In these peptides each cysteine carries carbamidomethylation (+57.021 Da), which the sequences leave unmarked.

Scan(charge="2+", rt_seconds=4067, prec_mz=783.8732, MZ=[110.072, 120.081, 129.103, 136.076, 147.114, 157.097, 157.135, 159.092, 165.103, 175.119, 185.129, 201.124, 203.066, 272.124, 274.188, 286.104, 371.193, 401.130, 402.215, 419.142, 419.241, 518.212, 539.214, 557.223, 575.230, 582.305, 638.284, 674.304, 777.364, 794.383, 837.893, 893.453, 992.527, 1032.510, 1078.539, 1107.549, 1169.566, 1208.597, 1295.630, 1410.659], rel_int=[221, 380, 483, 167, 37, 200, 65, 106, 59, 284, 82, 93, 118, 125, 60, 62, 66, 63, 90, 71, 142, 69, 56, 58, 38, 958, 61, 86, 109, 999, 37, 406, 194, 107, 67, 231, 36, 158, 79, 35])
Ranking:
1. GVDSTDVVPDYPFR | 0.99
Chemical formula: C70H103N17O24
Calculated mass: 1565.7362 Da
Precursor error: -2.8 ppm
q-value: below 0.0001
Order not shown by the fragments: G1-V2, P9-D10, P12-F13
Labelled peaks:
794.383 → y6
582.305 → y4
129.103 → a2
893.453 → y7
120.081 → imm F
175.119 → y1
1107.549 → y9
157.097 → b2
992.527 → y8
136.076 → imm Y
1208.597 → y10
419.241 → y3
272.124 → b3
203.066 → int. DS
777.364 → y6-NH3
402.215 → y3-NH3
674.304 → b7
1295.630 → y11
419.142 → int. DSTD
557.223 → b6-H2O
575.230 → b6
1410.659 → y12

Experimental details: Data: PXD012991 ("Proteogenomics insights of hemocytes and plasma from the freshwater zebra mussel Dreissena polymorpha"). Species of origin: Dreissena polymorpha. Digestion: trypsin. Instrument for these spectra: Q Exactive.